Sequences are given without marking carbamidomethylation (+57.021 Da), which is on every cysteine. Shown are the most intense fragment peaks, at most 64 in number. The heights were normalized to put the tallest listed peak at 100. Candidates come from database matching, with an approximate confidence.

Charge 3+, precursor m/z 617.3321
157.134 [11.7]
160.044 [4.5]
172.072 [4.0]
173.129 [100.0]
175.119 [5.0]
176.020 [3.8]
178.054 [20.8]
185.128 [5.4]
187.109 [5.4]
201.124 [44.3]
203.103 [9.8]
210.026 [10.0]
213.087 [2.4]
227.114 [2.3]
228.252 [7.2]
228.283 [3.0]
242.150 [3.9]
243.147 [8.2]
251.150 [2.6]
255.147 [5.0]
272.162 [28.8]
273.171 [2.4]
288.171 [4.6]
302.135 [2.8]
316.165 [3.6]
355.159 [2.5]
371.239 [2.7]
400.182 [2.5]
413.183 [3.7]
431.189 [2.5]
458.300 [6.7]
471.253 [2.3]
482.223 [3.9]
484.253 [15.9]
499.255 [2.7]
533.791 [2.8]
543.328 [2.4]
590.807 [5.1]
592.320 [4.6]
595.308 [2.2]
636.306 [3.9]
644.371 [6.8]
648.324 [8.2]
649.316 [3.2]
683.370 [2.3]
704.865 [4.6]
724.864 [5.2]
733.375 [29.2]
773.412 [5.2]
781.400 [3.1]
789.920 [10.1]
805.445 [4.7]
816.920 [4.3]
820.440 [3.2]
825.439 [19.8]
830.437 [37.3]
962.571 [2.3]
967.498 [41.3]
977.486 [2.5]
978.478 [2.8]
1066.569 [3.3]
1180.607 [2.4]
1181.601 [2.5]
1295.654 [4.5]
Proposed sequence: SIALGLDNVHGETATVPR
Confidence: high
Lower-ranked matches: none close
Theoretical neutral mass: 1848.9694 Da; Bond coverage: 15 of 17; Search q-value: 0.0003; Residues the ladder does not order: S1-I2, A14-T15
Labelled peaks:
* 157.13 = int IA-CO
* 173.13 = a2
* 175.12 = y1
* 185.13 = int IA
* 201.12 = b2
* 242.15 = int ALG
* 255.15 = y2-NH3
* 272.16 = b3
* 302.14 = int ETA
* 371.24 = y3
* 400.18 = int GLDN
* 484.25 = y9++
* 533.79 = y10++
* 543.33 = y5
* 590.81 = y11++
* 595.31 = b12-NH3++
* 644.37 = y6
* 648.32 = y12++
* 704.87 = y13++
* 724.86 = y14-NH3++
* 733.38 = y14++
* 773.41 = y7
* 781.40 = b16-NH3++
* 789.92 = b16++
* 816.92 = y16-NH3++
* 825.44 = y16++
* 830.44 = y8
* 967.50 = y9
* 1066.57 = y10
* 1180.61 = y11
* 1181.60 = y11 iso1
* 1295.65 = y12

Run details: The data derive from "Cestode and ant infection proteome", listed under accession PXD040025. Organism(s): Temnothorax nylanderi. Enzymatic digestion was performed using trypsin. Recorded with HCD fragmentation (instrument: Q Exactive HF).